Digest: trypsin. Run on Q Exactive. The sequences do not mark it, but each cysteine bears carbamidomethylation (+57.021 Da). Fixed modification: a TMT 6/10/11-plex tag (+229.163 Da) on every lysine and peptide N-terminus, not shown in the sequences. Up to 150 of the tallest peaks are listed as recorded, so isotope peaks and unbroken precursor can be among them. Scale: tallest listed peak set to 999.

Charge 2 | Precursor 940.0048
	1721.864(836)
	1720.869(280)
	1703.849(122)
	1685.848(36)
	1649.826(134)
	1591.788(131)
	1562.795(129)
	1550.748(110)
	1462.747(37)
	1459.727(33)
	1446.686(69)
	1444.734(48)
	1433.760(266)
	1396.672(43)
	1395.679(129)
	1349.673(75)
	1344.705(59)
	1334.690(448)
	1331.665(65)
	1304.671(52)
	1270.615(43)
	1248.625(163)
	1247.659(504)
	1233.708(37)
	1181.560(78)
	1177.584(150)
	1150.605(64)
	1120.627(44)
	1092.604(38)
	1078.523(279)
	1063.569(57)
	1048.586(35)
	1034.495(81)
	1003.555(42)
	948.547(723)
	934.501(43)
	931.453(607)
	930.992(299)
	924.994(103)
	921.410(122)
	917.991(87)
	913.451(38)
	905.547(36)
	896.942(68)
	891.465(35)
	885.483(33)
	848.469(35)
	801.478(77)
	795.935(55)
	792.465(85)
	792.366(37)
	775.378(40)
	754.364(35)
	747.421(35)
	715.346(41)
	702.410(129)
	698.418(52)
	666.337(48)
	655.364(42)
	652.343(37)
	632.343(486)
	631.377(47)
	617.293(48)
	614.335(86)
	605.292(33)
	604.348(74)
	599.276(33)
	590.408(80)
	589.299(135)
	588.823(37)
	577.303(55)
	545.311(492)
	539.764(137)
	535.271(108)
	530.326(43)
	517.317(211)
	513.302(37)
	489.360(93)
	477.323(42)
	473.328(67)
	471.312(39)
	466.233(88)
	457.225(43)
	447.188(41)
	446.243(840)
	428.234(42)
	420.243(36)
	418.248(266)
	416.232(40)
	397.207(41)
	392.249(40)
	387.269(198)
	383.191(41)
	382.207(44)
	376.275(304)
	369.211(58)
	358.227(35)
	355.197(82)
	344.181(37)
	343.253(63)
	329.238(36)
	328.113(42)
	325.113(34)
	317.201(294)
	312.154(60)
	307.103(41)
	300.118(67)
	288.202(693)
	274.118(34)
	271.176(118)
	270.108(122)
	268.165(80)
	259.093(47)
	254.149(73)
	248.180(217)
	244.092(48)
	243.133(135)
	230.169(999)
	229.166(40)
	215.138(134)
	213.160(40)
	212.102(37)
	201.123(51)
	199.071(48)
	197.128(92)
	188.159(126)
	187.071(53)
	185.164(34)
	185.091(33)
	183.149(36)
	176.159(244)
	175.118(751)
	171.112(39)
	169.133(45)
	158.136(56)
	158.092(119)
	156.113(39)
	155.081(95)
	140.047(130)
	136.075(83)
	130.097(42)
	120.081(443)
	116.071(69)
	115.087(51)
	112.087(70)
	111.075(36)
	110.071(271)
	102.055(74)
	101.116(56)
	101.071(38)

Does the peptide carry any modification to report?
No, none to report.

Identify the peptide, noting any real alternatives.
SEVSPSDFVATLELR (confidence 99%)

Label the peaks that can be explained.
imm(E) 102.055 | imm(R-NH3) 112.087 | imm(F) 120.081 | y1-NH3 158.092 | internal-VA 171.112 | y1 175.118 | internal-SP 185.091 | internal-TL-H2O 197.128 | internal-TL 215.138 | intact tag 230.169 | internal-LE 243.133 | y2-NH3 271.176 | y2 288.202 | internal-PSD 300.118 | b1 317.201 | internal-TLE 344.181 | a2 418.248 | b2-H2O 428.234 | b2 446.243 | internal-PSDF 447.188 | y4-NH3 513.302 | a3 517.317 | y4 530.326 | b3 545.311 | a4 604.348 | b4-H2O 614.335 | internal-PSDFVA 617.293 | y5 631.377 | b4 632.343 | y6 702.410 | y7 801.478 | b7-H2O 913.451 | parent-H2O(2+) 930.992 | b7 931.453 | y8 948.547 | y9 1063.569 | b8 1078.523 | y10 1150.605 | b9 1177.584 | y11 1247.659 | b10 1248.625 | b11-H2O 1331.665 | y12 1334.690 | b11 1349.673 | y13 1433.760 | b12-H2O 1444.734 | b12 1462.747 | y14 1562.795 | b13 1591.788

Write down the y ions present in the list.
y1, y2, y4, y5, y6, y7, y8, y9, y10, y11, y12, y13 and y14.

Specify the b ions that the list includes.
b1, b2, b3, b4, b7, b8, b9, b10, b11, b12 and b13.

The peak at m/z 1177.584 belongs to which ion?
m/z 1177.584: b9, the first 9 residues (SEVSPSDFV), charge 1+.